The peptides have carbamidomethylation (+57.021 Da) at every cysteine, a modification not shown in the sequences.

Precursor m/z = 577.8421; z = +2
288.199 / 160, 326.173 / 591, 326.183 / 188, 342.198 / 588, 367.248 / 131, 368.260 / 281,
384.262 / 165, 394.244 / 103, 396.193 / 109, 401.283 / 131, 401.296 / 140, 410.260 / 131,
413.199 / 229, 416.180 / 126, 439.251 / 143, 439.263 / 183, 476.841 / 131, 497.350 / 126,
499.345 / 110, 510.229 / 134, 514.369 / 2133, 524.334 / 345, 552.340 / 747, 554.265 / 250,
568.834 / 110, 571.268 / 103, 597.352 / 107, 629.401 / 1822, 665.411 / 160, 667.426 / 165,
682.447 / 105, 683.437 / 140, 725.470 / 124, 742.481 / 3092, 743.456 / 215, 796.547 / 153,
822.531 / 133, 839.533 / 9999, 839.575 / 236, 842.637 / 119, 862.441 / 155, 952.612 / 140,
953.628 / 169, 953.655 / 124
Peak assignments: 288.199 -> y2 | 342.198 -> int. LDL | 384.262 -> y3-NH3 | 401.283 -> y3 | 413.199 -> b4 | 439.251 -> int. LPLD | 497.350 -> y4-NH3 | 514.369 -> y4 | 552.340 -> int. PLDLL | 568.834 -> p-H2O++ | 629.401 -> y5 | 742.481 -> y6 | 839.533 -> y7 | 952.612 -> y8
Potential peptides:
* DSLPLDLLIR 0.99
Modifications: none | Molecular formula: C52H91N13O16 | Intensity explained: 79% | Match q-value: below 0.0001 | Protein: Dehydrodolichyl diphosphate synthase complex subunit SPAC4D7.04c (SPAC4D7.04c, O14171) | Location: 205-214 | Measured neutral mass: 1153.670 Da | Order taken from the database: D1-S2, I9-R10

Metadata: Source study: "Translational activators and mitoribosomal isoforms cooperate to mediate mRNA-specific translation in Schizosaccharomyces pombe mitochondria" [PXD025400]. The sample is from Schizosaccharomyces pombe 927. Recorded for this sample: material: mitochondria; extract: anti-cMyc immunoprecipitate. Protease: trypsin. The mass spectrometer used for acquisition was timsTOF Pro.